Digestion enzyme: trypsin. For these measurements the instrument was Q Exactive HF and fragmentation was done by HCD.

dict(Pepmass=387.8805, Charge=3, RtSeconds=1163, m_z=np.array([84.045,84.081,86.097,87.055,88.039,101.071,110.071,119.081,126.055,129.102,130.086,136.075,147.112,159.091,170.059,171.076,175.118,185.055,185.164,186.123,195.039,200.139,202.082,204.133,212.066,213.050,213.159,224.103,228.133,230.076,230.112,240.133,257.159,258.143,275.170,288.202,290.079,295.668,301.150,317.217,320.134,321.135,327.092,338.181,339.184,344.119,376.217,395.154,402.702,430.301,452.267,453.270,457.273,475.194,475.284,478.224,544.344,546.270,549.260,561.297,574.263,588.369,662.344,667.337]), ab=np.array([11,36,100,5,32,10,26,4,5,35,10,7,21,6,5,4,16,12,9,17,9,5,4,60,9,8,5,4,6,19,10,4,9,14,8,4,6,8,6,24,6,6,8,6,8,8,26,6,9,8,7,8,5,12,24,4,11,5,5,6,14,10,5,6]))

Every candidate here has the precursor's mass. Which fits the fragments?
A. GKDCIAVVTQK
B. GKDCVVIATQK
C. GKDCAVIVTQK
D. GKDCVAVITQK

GKDCAVIVTQK, labeled C. Looking at matched b and y ions, we get 6 for A, 5 for B, 9 for C and 7 for D.

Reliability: 99%
Identified fragments: y1 = 147.112, y2 = 275.170, y3 = 376.217, y4 = 475.284, y5 = 588.369, b2 = 186.123, b3 = 301.150, b5 = 475.194, b6 = 574.263, y1-H2O = 129.102, y1-NH3 = 130.086, y2-H2O = 257.159, y2-NH3 = 258.143, y4-H2O = 457.273, a6 = 546.270, internal DCA = 290.079, immonium Q-NH3 = 84.045, immonium K-NH3 = 84.081, immonium L/I = 86.097, immonium D = 88.039, immonium Q = 101.071
Further peaks fit a co-eluting peptide: DNNLLGK, 2+, precursor 387.21. Ions: y2 = 204.133, b2 = 230.076, y3 = 317.217, b3 = 344.119, y4 = 430.301, y5 = 544.344